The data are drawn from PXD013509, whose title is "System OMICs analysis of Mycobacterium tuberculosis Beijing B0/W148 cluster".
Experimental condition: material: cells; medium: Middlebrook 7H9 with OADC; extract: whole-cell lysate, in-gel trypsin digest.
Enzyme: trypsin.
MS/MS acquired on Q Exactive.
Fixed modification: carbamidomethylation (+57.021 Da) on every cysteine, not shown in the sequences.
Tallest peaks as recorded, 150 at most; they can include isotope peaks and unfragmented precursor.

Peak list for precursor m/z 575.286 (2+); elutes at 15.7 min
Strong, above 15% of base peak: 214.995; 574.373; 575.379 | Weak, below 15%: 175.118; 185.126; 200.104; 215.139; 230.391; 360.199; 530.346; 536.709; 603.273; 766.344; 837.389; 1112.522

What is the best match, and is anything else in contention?
LAQAYQDGGAR
Confidence: 99%

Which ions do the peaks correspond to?
175.118 y1
837.389 y8
360.199 y4
200.104 internal AQ
766.344 y7
603.273 y6
185.126 b2

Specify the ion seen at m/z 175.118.
m/z 175.118: y1, the last residue (R), charge 1+.

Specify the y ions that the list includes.
y1, y4, y6, y7 and y8.